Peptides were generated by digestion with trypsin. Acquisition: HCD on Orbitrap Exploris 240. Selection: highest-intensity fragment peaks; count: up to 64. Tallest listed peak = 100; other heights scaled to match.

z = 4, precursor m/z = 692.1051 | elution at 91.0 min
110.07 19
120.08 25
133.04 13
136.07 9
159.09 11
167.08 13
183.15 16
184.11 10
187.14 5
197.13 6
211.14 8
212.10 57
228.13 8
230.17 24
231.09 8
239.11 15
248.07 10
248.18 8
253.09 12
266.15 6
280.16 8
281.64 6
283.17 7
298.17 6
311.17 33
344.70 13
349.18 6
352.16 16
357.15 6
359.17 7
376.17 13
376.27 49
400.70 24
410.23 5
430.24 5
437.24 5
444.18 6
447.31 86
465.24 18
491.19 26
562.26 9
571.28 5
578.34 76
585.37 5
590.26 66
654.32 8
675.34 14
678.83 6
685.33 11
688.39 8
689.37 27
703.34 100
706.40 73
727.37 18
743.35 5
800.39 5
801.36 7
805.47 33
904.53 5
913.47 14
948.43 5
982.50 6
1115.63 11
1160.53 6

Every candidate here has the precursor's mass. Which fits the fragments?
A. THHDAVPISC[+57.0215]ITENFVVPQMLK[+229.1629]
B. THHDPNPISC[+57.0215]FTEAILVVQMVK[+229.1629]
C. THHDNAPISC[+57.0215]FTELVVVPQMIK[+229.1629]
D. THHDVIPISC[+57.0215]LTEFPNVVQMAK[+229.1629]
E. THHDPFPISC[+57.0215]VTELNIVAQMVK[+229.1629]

Chosen: D (THHDVIPISC[+57.0215]LTEFPNVVQMAK[+229.1629]).

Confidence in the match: 99%
Peak labels: imm(H) 110.07, imm(F) 120.08, imm(C(cam)) 133.04, IP-CO internal 183.15, PN-CO internal 184.11, IP internal 211.14, PN internal 212.10, VQ internal 228.13, cleaved tag 230.17, TE internal 231.09, b2 239.11, SC[+57.0215] internal 248.07, HD internal 253.09, PIS-H2O internal 280.16, PIS internal 298.17, PNV internal 311.17, HDV internal 352.16, FPN internal 359.17, b3 376.17, y1 376.27, b7++ 400.70, PNVV internal 410.23, y2 447.31, HDVI internal 465.24, b4 491.19, a5 562.26, PISC[+57.0215]L internal 571.28, y3 578.34, b5 590.26, b17+++ 654.32, a6 675.34, b12-H2O++ 678.83, b6-H2O 685.33, y4-H2O 688.39, y4-NH3 689.37, b6 703.34, y4 706.40, b13-H2O++ 743.35, b7 800.39, y5 805.47, y6 904.53, b8 913.47, b9-H2O 982.50, y8 1115.63, b10 1160.53